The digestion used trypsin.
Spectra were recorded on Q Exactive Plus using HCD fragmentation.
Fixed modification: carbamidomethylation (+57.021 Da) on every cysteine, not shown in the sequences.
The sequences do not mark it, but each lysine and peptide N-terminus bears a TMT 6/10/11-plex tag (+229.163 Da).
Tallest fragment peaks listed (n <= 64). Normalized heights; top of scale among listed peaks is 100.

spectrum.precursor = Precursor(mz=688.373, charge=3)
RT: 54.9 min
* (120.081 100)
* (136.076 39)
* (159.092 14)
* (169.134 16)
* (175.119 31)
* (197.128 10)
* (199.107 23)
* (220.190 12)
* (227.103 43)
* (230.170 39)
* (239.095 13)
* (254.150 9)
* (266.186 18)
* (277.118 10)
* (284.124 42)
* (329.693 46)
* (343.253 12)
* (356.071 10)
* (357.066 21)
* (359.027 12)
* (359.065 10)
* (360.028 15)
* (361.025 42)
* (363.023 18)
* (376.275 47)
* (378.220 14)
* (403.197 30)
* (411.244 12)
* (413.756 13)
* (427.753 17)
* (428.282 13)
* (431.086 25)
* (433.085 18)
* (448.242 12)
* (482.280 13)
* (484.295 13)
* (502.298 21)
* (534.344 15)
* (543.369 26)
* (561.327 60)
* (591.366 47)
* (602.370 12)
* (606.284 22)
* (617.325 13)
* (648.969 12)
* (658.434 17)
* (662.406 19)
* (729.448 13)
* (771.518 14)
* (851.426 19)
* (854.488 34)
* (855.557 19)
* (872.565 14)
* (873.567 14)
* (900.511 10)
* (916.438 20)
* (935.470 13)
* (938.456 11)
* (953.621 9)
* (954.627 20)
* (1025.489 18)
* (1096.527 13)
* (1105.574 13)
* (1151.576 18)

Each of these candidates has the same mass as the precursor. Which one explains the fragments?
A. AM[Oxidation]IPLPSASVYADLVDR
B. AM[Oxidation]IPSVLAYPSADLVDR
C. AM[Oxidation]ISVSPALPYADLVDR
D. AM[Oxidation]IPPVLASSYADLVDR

Candidate D. In terms of matched b and y ions, the counts are 6 for A, 5 for B, 6 for C and 9 for D.

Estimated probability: 0.99
Fragment ions:
Imm-Y	136.08
y1	175.12
cleaved tag	230.17
b2	448.24
y4	502.30
b3	561.33
y5	617.33
y7	851.43
y8	938.46
y9	1025.49
y10	1096.53